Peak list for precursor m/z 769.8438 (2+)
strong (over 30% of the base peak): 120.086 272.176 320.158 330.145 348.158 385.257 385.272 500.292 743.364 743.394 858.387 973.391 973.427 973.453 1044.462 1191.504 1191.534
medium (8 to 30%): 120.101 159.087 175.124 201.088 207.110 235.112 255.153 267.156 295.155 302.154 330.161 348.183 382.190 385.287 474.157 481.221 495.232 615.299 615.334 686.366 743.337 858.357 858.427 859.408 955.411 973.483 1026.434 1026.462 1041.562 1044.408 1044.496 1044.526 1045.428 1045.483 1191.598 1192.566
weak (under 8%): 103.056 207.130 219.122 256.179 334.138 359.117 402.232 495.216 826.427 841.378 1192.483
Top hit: [+42.0106]-ASFFADDGADDLPR
Conf.: almost certain
Mass error: +3.0 ppm; Matched intensity: 52%; Backbone bonds with an ion: 12 of 13; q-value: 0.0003; Neutral mass: 1537.673 Da; Order taken from the database: A1-S2
Peaks accounted for: 175.124 y1, 201.088 b2, 207.110 SF-CO internal, 235.112 SF internal, 255.153 y2-NH3, 272.176 y2, 320.158 a3, 330.145 b3-H2O, 334.138 FAD internal, 348.158 b3, 359.117 ADDG internal, 385.257 y3, 495.232 b4, 500.292 y4, 615.299 y5, 686.366 y6, 743.364 y7, 841.378 y8-NH3, 858.387 y8, 955.411 y9-H2O, 973.427 y9, 1026.462 y10-H2O, 1044.462 y10, 1191.534 y11

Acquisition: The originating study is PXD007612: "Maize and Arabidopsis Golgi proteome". The study's record names Arabidopsis thaliana and Zea mays. The study compares the proteomes of ER and Golgi membranes isolated by flotation centrifugation from etiolated maize coleoptiles and young Arabidopsis leaves, focusing on cell wall synthesis enzymes. Maize Golgi membranes were further separated by free-flow electrophoresis into fractions to examine how the proteins are distributed across them. Proteins were digested with trypsin. What were the spectra measured on? TripleTOF 5600.